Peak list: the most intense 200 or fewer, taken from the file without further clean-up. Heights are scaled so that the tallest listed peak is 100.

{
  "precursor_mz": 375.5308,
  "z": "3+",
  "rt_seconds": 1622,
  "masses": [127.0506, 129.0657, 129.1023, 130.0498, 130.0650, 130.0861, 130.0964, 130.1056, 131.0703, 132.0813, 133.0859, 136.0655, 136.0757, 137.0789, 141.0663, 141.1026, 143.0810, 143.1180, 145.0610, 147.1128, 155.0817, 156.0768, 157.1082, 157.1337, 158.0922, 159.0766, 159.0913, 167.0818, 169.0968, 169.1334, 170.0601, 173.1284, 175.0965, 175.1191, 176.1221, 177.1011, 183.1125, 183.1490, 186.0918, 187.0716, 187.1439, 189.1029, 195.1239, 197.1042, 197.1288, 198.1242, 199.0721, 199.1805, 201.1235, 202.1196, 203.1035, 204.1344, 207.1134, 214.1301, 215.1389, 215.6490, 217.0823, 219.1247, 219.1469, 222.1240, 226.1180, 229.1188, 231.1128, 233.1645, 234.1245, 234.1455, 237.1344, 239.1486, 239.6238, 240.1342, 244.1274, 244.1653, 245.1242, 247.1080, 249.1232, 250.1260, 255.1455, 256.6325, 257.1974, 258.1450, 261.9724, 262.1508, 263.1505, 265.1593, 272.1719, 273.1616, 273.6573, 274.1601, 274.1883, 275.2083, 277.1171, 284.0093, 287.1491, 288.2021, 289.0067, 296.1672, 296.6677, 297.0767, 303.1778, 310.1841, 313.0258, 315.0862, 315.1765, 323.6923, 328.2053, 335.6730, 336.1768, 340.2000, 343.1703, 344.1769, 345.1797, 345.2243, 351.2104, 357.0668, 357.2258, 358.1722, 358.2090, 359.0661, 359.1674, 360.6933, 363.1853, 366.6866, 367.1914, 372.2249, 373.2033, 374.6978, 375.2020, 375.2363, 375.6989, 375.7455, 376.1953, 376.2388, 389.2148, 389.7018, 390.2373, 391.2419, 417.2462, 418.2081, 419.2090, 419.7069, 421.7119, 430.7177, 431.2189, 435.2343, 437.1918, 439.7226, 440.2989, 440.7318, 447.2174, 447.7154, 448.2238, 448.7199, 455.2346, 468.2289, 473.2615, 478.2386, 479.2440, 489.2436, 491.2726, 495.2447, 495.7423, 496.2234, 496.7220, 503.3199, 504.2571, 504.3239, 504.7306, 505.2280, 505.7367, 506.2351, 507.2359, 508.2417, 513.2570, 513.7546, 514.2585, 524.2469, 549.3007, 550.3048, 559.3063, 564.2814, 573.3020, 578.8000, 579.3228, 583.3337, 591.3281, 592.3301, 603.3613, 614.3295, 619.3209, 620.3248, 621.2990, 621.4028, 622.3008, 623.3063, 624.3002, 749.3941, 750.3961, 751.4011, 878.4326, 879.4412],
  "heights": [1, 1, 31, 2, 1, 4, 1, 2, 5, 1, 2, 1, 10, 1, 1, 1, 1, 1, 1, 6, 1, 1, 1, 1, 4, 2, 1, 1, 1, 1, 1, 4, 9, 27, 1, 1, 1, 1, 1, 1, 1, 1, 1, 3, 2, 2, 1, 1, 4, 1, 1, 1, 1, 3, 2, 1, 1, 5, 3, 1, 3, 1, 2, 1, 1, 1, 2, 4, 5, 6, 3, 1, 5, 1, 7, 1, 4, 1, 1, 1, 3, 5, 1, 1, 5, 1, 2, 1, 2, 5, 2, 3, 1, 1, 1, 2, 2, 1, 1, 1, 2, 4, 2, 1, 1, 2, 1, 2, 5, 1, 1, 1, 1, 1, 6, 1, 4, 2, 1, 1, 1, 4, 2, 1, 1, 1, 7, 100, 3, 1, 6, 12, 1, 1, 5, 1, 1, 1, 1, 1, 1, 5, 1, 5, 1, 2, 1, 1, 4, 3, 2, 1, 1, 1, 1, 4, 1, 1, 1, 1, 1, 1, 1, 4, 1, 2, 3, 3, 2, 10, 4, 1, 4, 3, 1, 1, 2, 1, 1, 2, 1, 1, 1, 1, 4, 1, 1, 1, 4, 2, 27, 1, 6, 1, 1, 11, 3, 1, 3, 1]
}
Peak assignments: y1 = 175.1191; y5 = 621.2990; y6 = 749.3941; immonium Y = 136.0757; y5 isotope = 622.3008; y2 = 272.1719; y3 = 435.2343; y7-H2O²⁺ = 430.7177; y8²⁺ = 513.2570; y2-NH3 = 255.1455; y1-NH3 = 158.0922; y6-NH3²⁺ = 366.6866; a2 = 219.1469; y6 isotope = 750.3961; y8²⁺ isotope = 513.7546; y7 = 878.4326; y6-NH3²⁺ isotope = 367.1914; y4 = 564.2814; y7²⁺ = 439.7226; y5 2nd isotope = 623.3063; y1 isotope = 176.1221; y7-H2O²⁺ isotope = 431.2189; y7 isotope = 879.4412; y1-H2O = 157.1082; immonium Y isotope = 137.0789; y6 2nd isotope = 751.4011; y3-NH3 = 418.2081; b3-H2O = 358.1722; y8²⁺ 2nd isotope = 514.2585
Plausible peptides:
* VFEKGEYPR (prob. 99%)
PTMs: none
Molecular formula: C52H77N13O15
Calculated monoisotopic mass: 1123.5662 Da
Backbone bonds with an ion: 8 of 8
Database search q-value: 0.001
From protein: Beta-crystallin B2 (CRYBB2, P43320)
Measured neutral mass: 1123.571 Da
Peptide ends: one end was not made by the enzyme
Stretches of unproven order: none

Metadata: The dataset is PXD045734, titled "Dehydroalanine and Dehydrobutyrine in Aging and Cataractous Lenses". Organism(s): Homo sapiens. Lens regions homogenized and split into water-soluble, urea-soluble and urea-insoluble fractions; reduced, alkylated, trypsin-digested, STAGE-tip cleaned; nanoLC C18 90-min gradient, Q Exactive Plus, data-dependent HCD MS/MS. The sample: material: lens fiber cells; extract: urea-insoluble fraction; lens region: outer nucleus. Proteins were subjected to digestion with trypsin. Note that fragmentation was by HCD.